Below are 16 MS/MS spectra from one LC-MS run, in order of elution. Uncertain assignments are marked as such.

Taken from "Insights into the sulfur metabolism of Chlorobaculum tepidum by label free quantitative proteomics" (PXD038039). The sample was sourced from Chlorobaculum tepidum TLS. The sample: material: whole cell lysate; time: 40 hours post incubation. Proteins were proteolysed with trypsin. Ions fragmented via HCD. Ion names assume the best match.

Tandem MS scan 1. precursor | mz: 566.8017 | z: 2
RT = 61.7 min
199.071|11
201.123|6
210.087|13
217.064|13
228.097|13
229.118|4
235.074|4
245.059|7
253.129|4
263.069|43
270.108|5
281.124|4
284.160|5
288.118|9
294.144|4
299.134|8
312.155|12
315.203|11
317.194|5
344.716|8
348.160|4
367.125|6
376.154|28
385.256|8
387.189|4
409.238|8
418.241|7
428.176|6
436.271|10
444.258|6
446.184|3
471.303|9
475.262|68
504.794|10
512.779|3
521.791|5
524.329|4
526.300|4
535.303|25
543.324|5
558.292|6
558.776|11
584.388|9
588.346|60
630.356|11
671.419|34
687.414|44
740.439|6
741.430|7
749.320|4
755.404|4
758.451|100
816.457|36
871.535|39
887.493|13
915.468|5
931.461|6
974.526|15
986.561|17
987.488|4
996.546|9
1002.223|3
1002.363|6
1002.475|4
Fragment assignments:
m/z 228.097: b3-H2O
m/z 270.108: int SAE-H2O
m/z 288.118: int SAE
m/z 299.134: b4-H2O
m/z 317.194: y3
m/z 387.189: int SAEV
m/z 418.241: y4
m/z 428.176: b5-H2O
m/z 446.184: b5
m/z 475.262: y5
m/z 558.292: p-NH3²⁺
m/z 588.346: y6
m/z 687.414: y7
m/z 816.457: y8
m/z 887.493: y9
m/z 974.526: y10
Peptide call: GTSAEVLGTAAR
Confidence: almost certain
Monoisotopic mass: 1131.5884 Da; Mass error: +0.4 ppm
Probably mixed in: M(ox)DLSSLRPAK/2 at m/z 567.30, with b2 263.069, y3 315.203, b3 376.154, y4 471.303, y5 584.388, y6 671.419, y7 758.451, y8 871.535, y9 986.561, b9 987.488

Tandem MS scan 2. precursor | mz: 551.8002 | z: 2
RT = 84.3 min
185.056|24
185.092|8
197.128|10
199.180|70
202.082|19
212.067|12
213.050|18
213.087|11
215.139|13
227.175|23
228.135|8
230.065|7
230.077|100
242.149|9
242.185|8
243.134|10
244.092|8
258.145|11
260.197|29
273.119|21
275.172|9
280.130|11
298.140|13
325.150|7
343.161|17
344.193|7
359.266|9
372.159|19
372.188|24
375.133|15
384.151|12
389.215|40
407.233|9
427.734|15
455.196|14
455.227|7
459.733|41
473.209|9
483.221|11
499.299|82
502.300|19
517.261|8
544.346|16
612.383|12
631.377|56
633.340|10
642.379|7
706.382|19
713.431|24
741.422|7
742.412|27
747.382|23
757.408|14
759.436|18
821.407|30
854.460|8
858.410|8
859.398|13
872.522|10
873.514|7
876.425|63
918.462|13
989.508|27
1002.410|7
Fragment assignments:
m/z 199.180: a2
m/z 227.175: b2
m/z 258.145: y2-NH3
m/z 275.172: y2
m/z 372.188: y3-NH3
m/z 375.133: int ENM
m/z 389.215: y3
m/z 502.300: y4
m/z 633.340: y5
m/z 747.382: y6
m/z 858.410: y7-H2O
m/z 859.398: y7-NH3
m/z 876.425: y7
m/z 989.508: y8
Peptide call: ILENMINQK
Confidence: almost certain
Monoisotopic mass: 1101.5852 Da; Mass error: +0.6 ppm

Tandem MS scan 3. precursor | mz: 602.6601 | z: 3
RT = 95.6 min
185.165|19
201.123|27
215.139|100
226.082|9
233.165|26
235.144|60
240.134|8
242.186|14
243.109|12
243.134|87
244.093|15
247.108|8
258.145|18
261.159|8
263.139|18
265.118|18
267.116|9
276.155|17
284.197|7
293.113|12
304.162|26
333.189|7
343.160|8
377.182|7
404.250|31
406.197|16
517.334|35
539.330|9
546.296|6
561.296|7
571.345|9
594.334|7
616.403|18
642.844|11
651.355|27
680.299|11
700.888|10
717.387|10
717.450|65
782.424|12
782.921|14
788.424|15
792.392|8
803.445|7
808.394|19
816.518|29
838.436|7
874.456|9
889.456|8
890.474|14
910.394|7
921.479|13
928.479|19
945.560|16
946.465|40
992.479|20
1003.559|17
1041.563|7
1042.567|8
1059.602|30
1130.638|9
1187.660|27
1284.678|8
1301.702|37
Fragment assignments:
m/z 201.123: int VT
m/z 215.139: a2
m/z 226.082: int NE-H2O
m/z 235.144: int YV-CO
m/z 242.186: int LK
m/z 243.109: int NGA
m/z 243.134: b2
m/z 244.093: int NE
m/z 258.145: y2-H2O
m/z 263.139: int YV
m/z 265.118: int EY-CO
m/z 276.155: y2
m/z 293.113: int EY
m/z 343.160: int NEV
m/z 377.182: int YVN
m/z 404.250: y3
m/z 406.197: b3
m/z 517.334: y4
m/z 594.334: y11²⁺
m/z 616.403: y5
m/z 642.844: y12-NH3²⁺
m/z 651.355: y12²⁺
m/z 700.888: y13²⁺
m/z 717.450: y6
m/z 782.424: y14²⁺
m/z 782.921: y14²⁺+i
m/z 816.518: y7
m/z 838.436: y15-NH3²⁺
m/z 945.560: y8
m/z 1042.567: y9-NH3
m/z 1059.602: y9
m/z 1130.638: y10
m/z 1187.660: y11
m/z 1284.678: y12-NH3
m/z 1301.702: y12
Peptide call: IEYVNGANEVTVLKEK
Confidence: almost certain
Monoisotopic mass: 1804.9571 Da; Mass error: +0.8 ppm

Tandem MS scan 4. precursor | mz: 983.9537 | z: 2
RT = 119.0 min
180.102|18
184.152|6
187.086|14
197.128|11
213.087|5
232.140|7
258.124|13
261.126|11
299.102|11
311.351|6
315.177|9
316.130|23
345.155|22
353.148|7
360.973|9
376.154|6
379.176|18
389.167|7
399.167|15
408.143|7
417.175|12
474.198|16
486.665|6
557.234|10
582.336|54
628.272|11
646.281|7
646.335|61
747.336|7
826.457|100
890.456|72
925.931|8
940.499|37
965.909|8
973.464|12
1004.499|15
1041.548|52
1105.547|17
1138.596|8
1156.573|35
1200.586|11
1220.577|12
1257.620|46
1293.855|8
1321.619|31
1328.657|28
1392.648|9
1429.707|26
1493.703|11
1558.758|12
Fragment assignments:
m/z 232.140: y2
m/z 315.177: y3-CH4SO
m/z 345.155: b3
m/z 379.176: y3
m/z 389.167: int TATD
m/z 399.167: int WET-H2O
m/z 417.175: int WET
m/z 474.198: b4
m/z 557.234: b5-H2O
m/z 582.336: y6-CH4SO
m/z 628.272: b6-H2O
m/z 646.281: b6
m/z 646.335: y6
m/z 747.336: b7
m/z 826.457: y8-CH4SO
m/z 890.456: y8
m/z 940.499: y9-CH4SO
m/z 1004.499: y9
m/z 1041.548: y10-CH4SO
m/z 1105.547: y10
m/z 1156.573: y11-CH4SO
m/z 1220.577: y11
m/z 1257.620: y12-CH4SO
m/z 1321.619: y12
m/z 1328.657: y13-CH4SO
m/z 1392.648: y13
m/z 1429.707: y14-CH4SO
m/z 1493.703: y14
m/z 1558.758: y15-CH4SO
Peptide call: SAWETATDTNPFPAVM(ox)GR
Confidence: almost certain
Monoisotopic mass: 1965.8891 Da; Mass error: +1.9 ppm

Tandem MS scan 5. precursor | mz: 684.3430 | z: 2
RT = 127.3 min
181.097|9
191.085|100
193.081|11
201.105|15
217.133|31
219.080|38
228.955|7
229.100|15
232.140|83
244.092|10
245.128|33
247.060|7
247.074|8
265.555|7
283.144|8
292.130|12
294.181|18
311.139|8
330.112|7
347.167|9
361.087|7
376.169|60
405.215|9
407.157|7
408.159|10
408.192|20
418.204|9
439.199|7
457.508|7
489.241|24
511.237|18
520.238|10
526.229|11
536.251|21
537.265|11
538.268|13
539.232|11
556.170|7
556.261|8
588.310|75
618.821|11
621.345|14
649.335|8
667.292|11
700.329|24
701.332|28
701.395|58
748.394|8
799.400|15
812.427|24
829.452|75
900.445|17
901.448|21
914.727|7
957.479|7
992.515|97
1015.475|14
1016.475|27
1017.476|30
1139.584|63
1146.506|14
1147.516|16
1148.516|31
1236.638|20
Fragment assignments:
m/z 201.105: a2
m/z 217.133: int PF-CO
m/z 229.100: b2
m/z 232.140: y2
m/z 244.092: int ADG
m/z 245.128: int PF
m/z 283.144: int FY-CO
m/z 292.130: int YQ
m/z 311.139: int FY
m/z 347.167: y3
m/z 376.169: b3
m/z 405.215: int YQI
m/z 408.192: int PFY
m/z 418.204: y4
m/z 439.199: int FYQ
m/z 489.241: y5
m/z 511.237: a4
m/z 536.251: int PFYQ
m/z 539.232: b4
m/z 588.310: y6
m/z 618.821: y11²⁺
m/z 649.335: int PFYQI
m/z 667.292: b5
m/z 701.395: y7
m/z 812.427: y8-NH3
m/z 829.452: y8
m/z 992.515: y9
m/z 1139.584: y10
m/z 1236.638: y11
Peptide call: MPFYQIVAADGR
Confidence: almost certain
Monoisotopic mass: 1366.6704 Da; Mass error: +0.8 ppm
Probably mixed in: SMMDTVYNEFK/2 at m/z 682.80, with b2 219.080, y2 294.181, y4 537.265, y5 700.329, y6 799.400, y7 900.445, y8 1015.475, y9 1146.506

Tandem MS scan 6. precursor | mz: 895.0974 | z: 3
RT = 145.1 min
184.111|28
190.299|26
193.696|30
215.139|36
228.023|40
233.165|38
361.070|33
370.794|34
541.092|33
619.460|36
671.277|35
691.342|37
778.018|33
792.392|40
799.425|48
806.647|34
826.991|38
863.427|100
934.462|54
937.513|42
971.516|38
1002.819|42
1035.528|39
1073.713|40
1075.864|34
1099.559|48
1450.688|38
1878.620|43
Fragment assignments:
m/z 233.165: a2
m/z 792.392: y8
m/z 863.427: y9
m/z 934.462: y10
m/z 971.516: y11-CH4SO
m/z 1035.528: y11
Peptide call: LFGSEGVEVTIGSDEQTAADIAAM(ox)GAK
Confidence: about even

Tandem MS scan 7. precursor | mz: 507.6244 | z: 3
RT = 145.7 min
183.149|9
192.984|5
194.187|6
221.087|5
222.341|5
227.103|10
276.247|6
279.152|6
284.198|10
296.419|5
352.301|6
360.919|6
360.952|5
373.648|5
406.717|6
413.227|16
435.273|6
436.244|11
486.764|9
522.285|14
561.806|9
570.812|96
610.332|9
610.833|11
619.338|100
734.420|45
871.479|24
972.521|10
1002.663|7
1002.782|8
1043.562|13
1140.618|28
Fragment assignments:
m/z 284.198: b3
m/z 413.227: y11³⁺
m/z 435.273: y3
m/z 436.244: y7²⁺
m/z 486.764: y8²⁺
m/z 522.285: y9²⁺
m/z 561.806: y10-H2O²⁺
m/z 570.812: y10²⁺
m/z 610.332: y11-H2O²⁺
m/z 610.833: y11-H2O²⁺+i
m/z 619.338: y11²⁺
m/z 734.420: y6
m/z 871.479: y7
m/z 972.521: y8
m/z 1043.562: y9
m/z 1140.618: y10
Peptide call: GLLPPATHGELLFR
Confidence: almost certain
Monoisotopic mass: 1519.8511 Da; Mass error: +0.2 ppm

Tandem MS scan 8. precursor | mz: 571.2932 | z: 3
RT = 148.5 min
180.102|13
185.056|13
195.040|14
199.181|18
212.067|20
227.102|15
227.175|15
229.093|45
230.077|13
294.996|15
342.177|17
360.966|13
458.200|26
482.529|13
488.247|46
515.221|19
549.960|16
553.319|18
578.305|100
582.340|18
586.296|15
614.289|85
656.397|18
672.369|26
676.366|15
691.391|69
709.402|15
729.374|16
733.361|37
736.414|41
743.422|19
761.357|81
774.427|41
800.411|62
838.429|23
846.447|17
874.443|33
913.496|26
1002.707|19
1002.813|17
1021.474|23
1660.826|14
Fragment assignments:
m/z 458.200: b4
m/z 515.221: b5
m/z 549.960: p-CH4SO³⁺
m/z 578.305: y5
m/z 586.296: a6
m/z 614.289: b6
m/z 691.391: y6
m/z 733.361: a7
m/z 761.357: b7
m/z 774.427: y7-CH4SO
m/z 838.429: y7
m/z 846.447: a8
m/z 874.443: b8
m/z 1021.474: b9
Peptide call: RDADGVFLM(ox)LGQFAR
Confidence: almost certain
Monoisotopic mass: 1710.8512 Da; Mass error: +3.8 ppm
Probably mixed in: NNIAM(ox)LFFR/2 at m/z 571.30, with b2 229.093, b3 342.177, y4 582.340, y5 729.374, y6 800.411, y7 913.496

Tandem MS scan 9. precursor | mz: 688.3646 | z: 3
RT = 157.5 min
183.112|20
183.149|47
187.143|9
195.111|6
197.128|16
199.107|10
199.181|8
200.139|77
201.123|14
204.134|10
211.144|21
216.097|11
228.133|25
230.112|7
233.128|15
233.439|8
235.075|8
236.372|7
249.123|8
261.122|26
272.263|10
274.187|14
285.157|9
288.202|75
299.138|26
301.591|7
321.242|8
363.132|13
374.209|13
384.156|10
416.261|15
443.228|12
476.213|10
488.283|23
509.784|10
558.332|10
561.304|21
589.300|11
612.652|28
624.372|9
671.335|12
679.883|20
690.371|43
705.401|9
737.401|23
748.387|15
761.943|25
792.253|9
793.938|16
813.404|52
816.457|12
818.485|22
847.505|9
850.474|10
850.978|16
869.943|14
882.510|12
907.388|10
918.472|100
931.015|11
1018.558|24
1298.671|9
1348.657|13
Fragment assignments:
m/z 200.139: a2
m/z 228.133: b2
m/z 488.283: y4
m/z 589.300: y10-H2O²⁺
m/z 612.652: y16³⁺
m/z 690.371: y12²⁺
m/z 813.404: y14²⁺
m/z 869.943: y15²⁺
m/z 918.472: y16²⁺
Peptide call: NIPIMDAIHGLREDAIER
Confidence: highly likely
Monoisotopic mass: 2062.0630 Da; Mass error: +4.4 ppm

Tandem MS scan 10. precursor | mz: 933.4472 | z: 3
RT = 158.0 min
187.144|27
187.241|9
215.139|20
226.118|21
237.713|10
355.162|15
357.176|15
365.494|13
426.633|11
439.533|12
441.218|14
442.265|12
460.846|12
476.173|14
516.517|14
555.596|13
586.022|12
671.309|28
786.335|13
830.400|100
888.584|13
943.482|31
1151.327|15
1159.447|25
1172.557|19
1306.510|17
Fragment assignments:
m/z 357.176: int VEQ
m/z 830.400: y7
m/z 943.482: y8
m/z 1172.557: y10
Peptide call: GTNAYTWVEQTVYINDIPSNELDR
Confidence: about even
Probably mixed in: TIFM(ox)SGFPQEINLFDEEDTEHER/3 at m/z 934.09, with b2 215.139, y3 441.218, y5 671.309, y6 786.335, y9 1159.447, y10 1306.510

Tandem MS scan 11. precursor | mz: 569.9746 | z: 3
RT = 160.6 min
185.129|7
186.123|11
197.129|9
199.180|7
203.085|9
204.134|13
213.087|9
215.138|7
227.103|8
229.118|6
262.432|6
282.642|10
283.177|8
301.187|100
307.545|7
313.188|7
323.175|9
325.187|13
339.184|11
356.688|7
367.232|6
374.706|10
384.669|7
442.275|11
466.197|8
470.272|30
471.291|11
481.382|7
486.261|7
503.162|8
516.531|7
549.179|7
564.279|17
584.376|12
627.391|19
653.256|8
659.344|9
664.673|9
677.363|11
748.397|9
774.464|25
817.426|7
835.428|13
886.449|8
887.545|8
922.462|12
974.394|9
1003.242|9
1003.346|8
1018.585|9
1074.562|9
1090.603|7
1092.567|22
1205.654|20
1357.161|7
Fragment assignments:
m/z 186.123: y2-H2O
m/z 203.085: b2
m/z 204.134: y2
m/z 283.177: y3-H2O
m/z 301.187: y3
m/z 325.187: int GIPG
m/z 471.291: y5
m/z 564.279: int PSLHE
m/z 584.376: y6
m/z 677.363: int PSLHEL
Peptide call: AMPSLHELASSLGIPGK
Confidence: highly likely
Monoisotopic mass: 1706.9025 Da; Mass error: -0.3 ppm

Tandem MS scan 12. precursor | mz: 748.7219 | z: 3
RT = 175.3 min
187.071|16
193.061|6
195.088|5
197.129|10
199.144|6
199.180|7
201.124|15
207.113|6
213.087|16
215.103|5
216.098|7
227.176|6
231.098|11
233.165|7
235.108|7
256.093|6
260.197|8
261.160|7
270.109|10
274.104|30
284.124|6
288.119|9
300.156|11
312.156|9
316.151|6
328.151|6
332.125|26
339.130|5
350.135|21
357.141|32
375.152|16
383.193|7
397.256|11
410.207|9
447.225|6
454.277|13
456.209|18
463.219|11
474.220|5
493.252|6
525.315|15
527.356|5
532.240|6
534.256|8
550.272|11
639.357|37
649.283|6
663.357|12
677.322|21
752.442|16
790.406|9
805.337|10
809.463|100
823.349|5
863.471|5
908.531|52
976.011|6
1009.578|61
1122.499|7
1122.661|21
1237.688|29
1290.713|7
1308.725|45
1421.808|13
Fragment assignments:
m/z 187.071: int GE
m/z 195.088: int GH
m/z 201.124: int TV
m/z 207.113: int SF-CO
m/z 213.087: int ET-H2O
m/z 215.103: int VD
m/z 231.098: int ET
m/z 233.165: int FI-CO
m/z 235.108: int SF
m/z 256.093: b3-H2O
m/z 260.197: y2
m/z 261.160: int FI
m/z 270.109: int GET-H2O
m/z 274.104: b3
m/z 288.119: int GET
m/z 300.156: int IAD
m/z 316.151: int TVD
m/z 332.125: int DSF-H2O
m/z 350.135: int DSF
m/z 357.141: b4-H2O
m/z 375.152: b4
m/z 397.256: y3
m/z 447.225: int FIAD
m/z 454.277: y4
m/z 456.209: b5-H2O
m/z 463.219: int DSFI
m/z 474.220: b5
m/z 525.315: y5
m/z 639.357: y6
m/z 752.442: y7
m/z 805.337: b8-H2O
m/z 809.463: y8
m/z 823.349: b8
m/z 908.531: y9
m/z 1009.578: y10
m/z 1122.499: b11
m/z 1122.661: y11
m/z 1237.688: y12
m/z 1290.713: y13-H2O
m/z 1308.725: y13
m/z 1421.808: y14
Peptide call: SGETVDSFIADLTVGINAGHLK
Confidence: almost certain
Monoisotopic mass: 2243.1434 Da; Mass error: +0.2 ppm

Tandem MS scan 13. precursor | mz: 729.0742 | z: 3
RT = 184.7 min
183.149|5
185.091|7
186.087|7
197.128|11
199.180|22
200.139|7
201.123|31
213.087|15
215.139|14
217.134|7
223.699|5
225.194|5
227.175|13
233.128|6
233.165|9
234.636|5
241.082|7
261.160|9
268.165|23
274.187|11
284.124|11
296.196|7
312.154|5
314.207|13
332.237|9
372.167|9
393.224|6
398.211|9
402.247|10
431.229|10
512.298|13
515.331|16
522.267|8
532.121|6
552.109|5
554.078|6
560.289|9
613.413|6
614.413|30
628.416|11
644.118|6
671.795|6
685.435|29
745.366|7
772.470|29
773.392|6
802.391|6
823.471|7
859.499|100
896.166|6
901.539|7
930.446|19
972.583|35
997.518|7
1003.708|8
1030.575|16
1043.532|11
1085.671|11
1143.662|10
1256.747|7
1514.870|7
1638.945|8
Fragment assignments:
m/z 268.165: b3
m/z 274.187: y2
m/z 296.196: int LLS-H2O
m/z 314.207: int LLS
m/z 372.167: int QWG
m/z 402.247: y3
m/z 431.229: int PVAY
m/z 515.331: y4
m/z 628.416: y5
m/z 685.435: y6
m/z 745.366: int PVAYQW
m/z 772.470: y7
m/z 859.499: y8
m/z 972.583: y9
m/z 1085.671: y10
Peptide call: GIPVAYQWGQLLSSGILQVR
Confidence: almost certain
Monoisotopic mass: 2184.2055 Da; Mass error: -2.2 ppm

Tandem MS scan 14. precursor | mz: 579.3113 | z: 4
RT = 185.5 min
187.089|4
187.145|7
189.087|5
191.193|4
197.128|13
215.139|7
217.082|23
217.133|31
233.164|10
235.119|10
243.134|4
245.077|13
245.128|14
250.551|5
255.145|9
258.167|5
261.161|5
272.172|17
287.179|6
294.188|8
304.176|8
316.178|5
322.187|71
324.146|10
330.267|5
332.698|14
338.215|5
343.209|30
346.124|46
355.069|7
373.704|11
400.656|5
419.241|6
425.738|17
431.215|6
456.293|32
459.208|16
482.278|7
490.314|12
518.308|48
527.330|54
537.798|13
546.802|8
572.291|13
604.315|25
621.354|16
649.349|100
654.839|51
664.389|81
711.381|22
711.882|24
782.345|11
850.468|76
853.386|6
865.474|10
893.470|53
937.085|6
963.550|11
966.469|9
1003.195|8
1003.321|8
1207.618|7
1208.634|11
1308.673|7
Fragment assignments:
m/z 187.145: int IT-CO
m/z 189.087: int TD-CO
m/z 197.128: int PV
m/z 215.139: int IT
m/z 217.082: int TD
m/z 217.133: int PF-CO
m/z 233.164: int FI-CO
m/z 235.119: int HP
m/z 243.134: int EI
m/z 245.077: int DE
m/z 245.128: int PF
m/z 255.145: y2-NH3
m/z 261.161: int FI
m/z 272.172: y2
m/z 304.176: b3-H2O
m/z 322.187: b3
m/z 324.146: int WH
m/z 332.698: y6²⁺
m/z 343.209: y3
m/z 346.124: int TDE
m/z 373.704: b7²⁺
m/z 419.241: b4
m/z 425.738: y7²⁺
m/z 456.293: y4
m/z 459.208: int ITDE
m/z 482.278: y8²⁺
m/z 490.314: a5
m/z 518.308: b5
m/z 527.330: y5
m/z 537.798: y9-H2O²⁺
m/z 546.802: y9²⁺
m/z 572.291: int PVMPF
m/z 604.315: y10²⁺
m/z 621.354: a6
m/z 649.349: b6
m/z 654.839: y11²⁺
m/z 664.389: y6
m/z 711.381: y12²⁺
m/z 711.882: y12²⁺+i
m/z 850.468: y7
m/z 865.474: a8
m/z 893.470: b8
m/z 963.550: y8
m/z 1207.618: y10
m/z 1308.673: y11
Peptide call: ALHPVMPFITDEIWHAIAPR
Confidence: almost certain
Monoisotopic mass: 2313.2092 Da; Mass error: +3.0 ppm

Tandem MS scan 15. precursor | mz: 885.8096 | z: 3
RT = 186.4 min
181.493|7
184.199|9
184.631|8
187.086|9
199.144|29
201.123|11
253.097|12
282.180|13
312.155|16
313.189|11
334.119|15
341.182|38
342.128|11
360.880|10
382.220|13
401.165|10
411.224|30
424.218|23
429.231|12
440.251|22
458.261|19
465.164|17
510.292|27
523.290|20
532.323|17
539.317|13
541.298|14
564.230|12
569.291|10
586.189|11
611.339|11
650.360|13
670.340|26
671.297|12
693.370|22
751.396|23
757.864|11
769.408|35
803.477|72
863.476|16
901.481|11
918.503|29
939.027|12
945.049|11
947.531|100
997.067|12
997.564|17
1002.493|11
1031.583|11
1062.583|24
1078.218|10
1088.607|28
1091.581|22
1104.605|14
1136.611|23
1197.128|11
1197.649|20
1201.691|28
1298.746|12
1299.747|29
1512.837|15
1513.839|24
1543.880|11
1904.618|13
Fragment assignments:
m/z 199.144: b2
m/z 312.155: int PVD
m/z 382.220: int PAGR
m/z 465.164: int WM(ox)M
m/z 532.323: y4
m/z 564.230: int VWM(ox)M
m/z 803.477: y7
m/z 901.481: y8-NH3
m/z 918.503: y8
m/z 947.531: y18²⁺
m/z 997.067: y19²⁺
m/z 997.564: y19²⁺+i
m/z 1031.583: y9
m/z 1062.583: y20²⁺
m/z 1201.691: y11
m/z 1512.837: y14
m/z 1513.839: y14+i
Peptide call: VVWM(ox)MVPAGRPVDAVIDGLTPFLR
Confidence: highly likely
Monoisotopic mass: 2654.4077 Da; Mass error: -0.3 ppm

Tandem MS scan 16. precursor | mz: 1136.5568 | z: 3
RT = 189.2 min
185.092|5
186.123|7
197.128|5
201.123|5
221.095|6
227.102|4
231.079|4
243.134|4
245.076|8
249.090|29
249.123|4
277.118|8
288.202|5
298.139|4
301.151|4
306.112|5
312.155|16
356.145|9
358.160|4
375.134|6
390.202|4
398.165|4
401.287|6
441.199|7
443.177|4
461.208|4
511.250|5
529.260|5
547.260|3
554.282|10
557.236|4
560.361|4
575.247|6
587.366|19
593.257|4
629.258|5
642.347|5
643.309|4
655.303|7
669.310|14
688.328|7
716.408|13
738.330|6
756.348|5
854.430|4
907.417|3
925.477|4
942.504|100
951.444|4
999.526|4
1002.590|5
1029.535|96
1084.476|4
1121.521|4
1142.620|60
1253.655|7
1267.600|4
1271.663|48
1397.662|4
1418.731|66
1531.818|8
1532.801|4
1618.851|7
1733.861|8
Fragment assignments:
m/z 185.092: b2-CH4SO
m/z 186.123: int GK
m/z 197.128: int PV
m/z 201.123: int SL
m/z 221.095: a2
m/z 227.102: int PE
m/z 231.079: b2-H2O
m/z 243.134: int EL
m/z 245.076: int DE
m/z 249.090: b2
m/z 249.123: int FE-CO
m/z 277.118: int FE
m/z 288.202: y2
m/z 301.151: int DGK
m/z 306.112: b3
m/z 312.155: int PVD
m/z 356.145: int PEE
m/z 358.160: int DEL
m/z 375.134: b4-H2O
m/z 390.202: int LFE
m/z 401.287: y3
m/z 441.199: int PVDE
m/z 443.177: int SPEE
m/z 529.260: b6-CH4SO
m/z 554.282: int PVDEL
m/z 575.247: b6-H2O
m/z 587.366: y4
m/z 593.257: b6
m/z 642.347: b7-CH4SO
m/z 669.310: int PVDELD
m/z 688.328: b7-H2O
m/z 716.408: y5
m/z 925.477: y7-NH3
m/z 942.504: y7
m/z 1029.535: y8
m/z 1121.521: b11
m/z 1142.620: y9
m/z 1253.655: y10-H2O
m/z 1271.663: y10
m/z 1418.731: y11
m/z 1531.818: y12
m/z 1618.851: y13
m/z 1733.861: y14
Peptide call: M(ox)TGSSLLDDGKPVDELDSLFELSPEEWLLR
Confidence: almost certain
Monoisotopic mass: 3406.6490 Da; Mass error: -0.1 ppm